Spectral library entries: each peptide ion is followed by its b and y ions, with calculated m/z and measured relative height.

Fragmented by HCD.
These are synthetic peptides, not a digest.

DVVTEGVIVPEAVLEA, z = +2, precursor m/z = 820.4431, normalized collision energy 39
215.103	1000 [b2]
219.098	103 [y2]
314.171	458 [b3]
332.182	111 [y3]
415.219	215 [b4]
544.261	66 [b5]
601.283	560 [b6]
700.351	479 [b7]
728.383	155 [y7]
813.435	263 [b8]
827.451	43 [y8]
912.504	110 [b9]

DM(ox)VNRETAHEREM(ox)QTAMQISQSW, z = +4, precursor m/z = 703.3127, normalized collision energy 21
205.097	580 [y1]
292.129	847 [y2]
420.188	90 [y3]
507.220	66 [y4]
644.616	56 [b16^3]
688.296	103 [b17^3]
730.982	1000 [b18^3]
768.677	544 [b19^3]
797.688	485 [b20^3]
840.374	510 [b21^3]
869.385	705 [b22^3]
1031.941	112 [b17^2]
1095.970	271 [b18^2]
1152.512	100 [b19^2]

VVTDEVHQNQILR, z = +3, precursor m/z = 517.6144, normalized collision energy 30
175.119	37 [y1]
199.144	113 [b2]
288.203	24 [y2]
300.192	5 [b3]
386.227	1 [y6^2]
401.287	15 [y3]
454.757	173 [y7^2]
504.291	68 [y8^2]
529.346	17 [y4]
544.261	6 [b5]
568.812	78 [y9^2]
626.326	111 [y10^2]
643.389	77 [y5]
676.849	1000 [y11^2]
726.384	183 [y12^2]
771.447	141 [y6]
908.506	151 [y7]
1007.574	21 [y8]
1136.617	7 [y9]
1251.644	5 [y10]

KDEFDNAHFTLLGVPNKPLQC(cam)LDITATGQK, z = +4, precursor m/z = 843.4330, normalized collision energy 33
147.113	153 [y1]
244.129	85 [b2]
275.171	86 [y2]
332.193	222 [y3]
373.172	64 [b3]
417.222	26 [y8^2]
433.241	216 [y4]
479.207	649 [b8^2]
504.278	189 [y5]
552.741	326 [b9^2]
603.265	770 [b10^2]
605.325	251 [y6]
635.267	79 [b5]
659.807	337 [b11^2]
675.346	42 [b18^3]
716.349	205 [b12^2]
718.409	215 [y7]
722.877	145 [y13^2]
744.859	333 [b13^2]
786.924	164 [y14^2]
794.394	216 [b14^2]
820.347	269 [b7]
833.436	199 [y8]
843.946	854 [y15^2]
892.472	1000 [y16^2]
942.006	90 [y17^2]
946.520	159 [y9]
956.485	40 [b25^3]
957.406	186 [b8]
970.517	305 [y18^2]
1012.515	66 [b18^2]
1027.059	187 [y19^2]
1081.543	77 [y29^3]
1083.601	93 [y20^2]
1104.474	53 [b9]
1106.551	185 [y10]
1134.125	104 [y21^2]
1207.659	89 [y22^2]
1234.610	112 [y11]
1444.746	490 [y13]
1587.780	58 [b14]
1783.937	77 [y16]

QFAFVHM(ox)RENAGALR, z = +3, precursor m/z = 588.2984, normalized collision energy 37
175.119	1000 [y1]
276.134	126 [b2]
347.171	379 [b3]
416.262	141 [y4]
443.746	467 [y8^2]
487.299	140 [y5]
517.255	134 [b8^2]
517.264	134 [y9^2]
585.793	552 [y10^2]
601.342	134 [y6]
635.328	467 [y11^2]
708.862	378 [y12^2]
730.384	339 [y7]
744.380	554 [y13^2]
817.915	119 [y14^2]

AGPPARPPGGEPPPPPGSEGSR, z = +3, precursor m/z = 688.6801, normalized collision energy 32
175.119	20 [y1]
226.119	123 [b3]
319.172	35 [y3]
323.171	28 [b4]
393.691	234 [y8^2]
442.217	283 [y9^2]
490.743	466 [y10^2]
539.270	80 [y11^2]
542.780	164 [b12^2]
591.307	200 [b13^2]
639.833	69 [b14^2]
689.321	1000 [y7]
786.374	370 [y8]
871.434	222 [y18^2]
883.427	341 [y9]
919.961	137 [y19^2]
980.480	162 [y10]
987.501	164 [b11]
1077.532	31 [y11]
1084.553	306 [b12]

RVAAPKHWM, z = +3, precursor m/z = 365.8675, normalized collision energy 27
150.058	422 [y1]
256.177	174 [b2]
327.214	1000 [b3]
336.138	181 [y2]
349.676	374 [y5^2]
380.732	876 [b7^2]
398.251	702 [b4]
470.247	24 [y8^2]
473.197	243 [y3]
473.772	522 [b8^2]
495.304	64 [b5]
601.292	134 [y4]
623.399	804 [b6]
698.344	321 [y5]
760.458	74 [b7]

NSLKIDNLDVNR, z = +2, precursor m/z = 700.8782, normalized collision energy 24
175.119	70 [y1]
202.082	177 [b2]
289.162	72 [y2]
315.166	379 [b3]
388.230	377 [y3]
443.261	118 [b4]
503.257	138 [y4]
543.799	525 [y9^2]
556.345	339 [b5]
600.341	479 [y10^2]
616.341	56 [y5]
643.857	182 [y11^2]
671.372	209 [b6]
730.384	304 [y6]
785.415	14 [b7]
845.411	716 [y7]
898.499	39 [b8]
958.495	1000 [y8]
1013.526	186 [b9]
1086.590	434 [y9]
1112.595	33 [b10]
1199.674	69 [y10]
1226.638	15 [b11]

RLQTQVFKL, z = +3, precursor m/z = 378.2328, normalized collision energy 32
132.102	252 [y1]
199.629	70 [b3^2]
260.197	719 [y2]
270.192	1000 [b2]
398.251	615 [b3]
407.265	326 [y3]
499.299	247 [b4]
506.334	126 [y4]
627.357	216 [b5]